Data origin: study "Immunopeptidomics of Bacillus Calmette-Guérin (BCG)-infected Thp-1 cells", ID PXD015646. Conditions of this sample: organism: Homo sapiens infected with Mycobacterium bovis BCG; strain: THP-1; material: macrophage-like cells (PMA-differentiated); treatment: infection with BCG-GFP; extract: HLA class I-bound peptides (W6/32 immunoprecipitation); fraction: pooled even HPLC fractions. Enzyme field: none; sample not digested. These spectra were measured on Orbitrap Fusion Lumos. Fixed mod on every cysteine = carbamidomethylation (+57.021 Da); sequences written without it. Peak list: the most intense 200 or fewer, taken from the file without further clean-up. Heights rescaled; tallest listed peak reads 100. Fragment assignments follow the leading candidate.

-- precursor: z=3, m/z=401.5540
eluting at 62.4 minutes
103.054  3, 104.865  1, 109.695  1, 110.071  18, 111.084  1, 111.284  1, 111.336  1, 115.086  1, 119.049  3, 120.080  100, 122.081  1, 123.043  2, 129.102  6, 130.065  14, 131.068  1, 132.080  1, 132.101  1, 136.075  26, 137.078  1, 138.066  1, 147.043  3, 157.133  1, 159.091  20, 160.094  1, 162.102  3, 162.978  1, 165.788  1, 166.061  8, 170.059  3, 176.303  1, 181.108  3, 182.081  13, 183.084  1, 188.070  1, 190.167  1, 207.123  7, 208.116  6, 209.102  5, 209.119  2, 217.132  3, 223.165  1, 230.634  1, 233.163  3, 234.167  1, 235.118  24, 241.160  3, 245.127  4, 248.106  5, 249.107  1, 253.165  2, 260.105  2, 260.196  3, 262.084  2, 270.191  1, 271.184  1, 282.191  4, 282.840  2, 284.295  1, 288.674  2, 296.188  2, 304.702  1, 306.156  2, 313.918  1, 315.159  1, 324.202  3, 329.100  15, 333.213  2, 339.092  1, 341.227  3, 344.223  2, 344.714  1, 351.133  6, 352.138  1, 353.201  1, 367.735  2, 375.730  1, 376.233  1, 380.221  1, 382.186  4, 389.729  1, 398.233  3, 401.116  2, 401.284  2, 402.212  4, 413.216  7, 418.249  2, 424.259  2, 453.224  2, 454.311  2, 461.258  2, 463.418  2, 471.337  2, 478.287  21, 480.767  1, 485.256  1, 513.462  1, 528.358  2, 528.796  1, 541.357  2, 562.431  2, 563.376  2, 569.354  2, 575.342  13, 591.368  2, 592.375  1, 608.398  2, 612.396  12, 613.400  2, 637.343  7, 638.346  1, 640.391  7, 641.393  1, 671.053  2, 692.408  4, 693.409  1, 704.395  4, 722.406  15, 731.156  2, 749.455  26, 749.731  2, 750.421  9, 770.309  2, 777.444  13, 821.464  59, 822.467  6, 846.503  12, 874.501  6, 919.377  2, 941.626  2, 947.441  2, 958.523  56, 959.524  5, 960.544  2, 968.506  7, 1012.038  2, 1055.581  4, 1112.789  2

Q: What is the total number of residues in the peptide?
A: 9 amino acid residues.

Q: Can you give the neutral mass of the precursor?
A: 1201.640 Da, found by subtracting 1.00728 from the m/z and multiplying the difference by 3.

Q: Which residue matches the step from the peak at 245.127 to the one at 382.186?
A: Subtraction gives 137.059, which matches the residue mass of histidine (H) (137.059).

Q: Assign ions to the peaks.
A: 182.081 y1 +Y, 637.343 y4 +RIW, 750.421 y5 +I, 821.464 y6 +A, 958.523 y7 +H, 1055.581 y8 +P, 245.127 b2 +FP, 382.186 b3 +H, 453.224 b4 +A, 722.406 b6 +IR, 418.249 b7 2+ +I, 704.395 b6-H2O, 217.132 a2, 181.108 int(HA-CO), 207.123 int(PH-CO), 209.102 int(HA), 235.118 int(PH), 270.191 int(IR), 306.156 int(PHA), 341.227 int(AIR), 454.311 int(AIRI), 478.287 int(HAIR), 569.354 int(IRIW), 575.342 int(PHAIR), 110.071 immonium H, 120.080 immonium F, 136.075 immonium Y, 159.091 immonium W, 137.078 immonium Y M+1, 160.094 immonium W M+1, 183.084 y1 M+1, 638.346 y4 M+1, 822.467 y6 M+1, 959.524 y7 M+1

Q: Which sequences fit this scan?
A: FPHAIRIWY (99%)

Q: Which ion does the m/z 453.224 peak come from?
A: The m/z 453.224 peak is b4, meaning the first 4 residues (FPHA), charge 1+.